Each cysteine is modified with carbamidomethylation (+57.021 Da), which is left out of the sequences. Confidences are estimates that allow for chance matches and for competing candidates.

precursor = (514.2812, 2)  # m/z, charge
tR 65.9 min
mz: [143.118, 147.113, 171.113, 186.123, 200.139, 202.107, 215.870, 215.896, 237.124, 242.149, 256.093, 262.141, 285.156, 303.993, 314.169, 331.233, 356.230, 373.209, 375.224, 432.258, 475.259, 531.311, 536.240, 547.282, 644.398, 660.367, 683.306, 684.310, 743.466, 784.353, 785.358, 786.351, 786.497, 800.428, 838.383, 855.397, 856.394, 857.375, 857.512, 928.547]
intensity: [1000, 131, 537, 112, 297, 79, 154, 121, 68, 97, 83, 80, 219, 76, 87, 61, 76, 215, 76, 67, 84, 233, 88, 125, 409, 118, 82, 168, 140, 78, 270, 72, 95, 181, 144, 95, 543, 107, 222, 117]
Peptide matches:
  NLWQIPEK (very likely)
Formula: C48H74N12O13 | Calculated monoisotopic mass: 1026.5498 Da | Explained intensity: 12% | Bonds covered: 3 of 7
Interpreted peaks: 200.139 [a2+], 373.209 [y3+], 800.428 [y6+], 147.113 [y1+]
Apparently also in the isolation window: VANVIAEIAK [z=2] - 171.113 [b2+], 285.156 [b3+], 331.233 [y3+], 531.311 [y5+], 644.398 [y6+], 743.466 [y7+], 857.512 [y8+], 928.547 [y9+]

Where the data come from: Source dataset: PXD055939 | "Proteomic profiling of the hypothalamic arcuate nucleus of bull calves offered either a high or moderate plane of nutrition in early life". Sample origin: Bos taurus. Protease for the digest: trypsin. Fragment spectra were generated by HCD and measured on Q Exactive HF.